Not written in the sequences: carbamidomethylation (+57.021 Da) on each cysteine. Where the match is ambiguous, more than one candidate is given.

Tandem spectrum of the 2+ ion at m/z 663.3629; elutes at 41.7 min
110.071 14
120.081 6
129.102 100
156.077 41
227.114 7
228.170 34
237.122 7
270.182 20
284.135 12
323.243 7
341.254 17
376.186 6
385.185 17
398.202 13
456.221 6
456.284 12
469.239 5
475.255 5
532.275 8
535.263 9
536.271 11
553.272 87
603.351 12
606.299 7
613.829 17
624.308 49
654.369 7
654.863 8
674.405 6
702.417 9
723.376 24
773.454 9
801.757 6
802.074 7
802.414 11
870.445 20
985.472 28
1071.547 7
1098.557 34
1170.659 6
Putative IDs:
#1 VKLDFVAPATGAH (99%)
Mods: none | Molecular formula: C61H96N16O17 | Calculated monoisotopic mass: 1324.7139 Da | Precursor error: -2.0 ppm | Matched intensity: 71% | Measured neutral mass: 1324.711 Da
Peak assignments: 553.272 y6 | 624.308 y7 | 156.077 y1 | 1098.557 y11 | 228.170 b2 | 985.472 y10 | 723.376 y8 | 870.445 y9 | 341.254 b3 | 613.829 y12 2+ | 385.185 y4 | 110.071 imm. H | 398.202 internal-PATGA | 284.135 y3 | 603.351 b5 | 456.284 b4 | 773.454 b7 | 702.417 b6 | 535.263 y6-H2O | 606.299 y7-H2O | 323.243 b3-H2O | 227.114 y2 | 120.081 imm. F | 376.186 internal-LDF | 1170.659 b12 | 456.221 y5 | 475.255 internal-LDFV

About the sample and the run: Organism of origin: Homo sapiens. MS/MS fragmentation: HCD.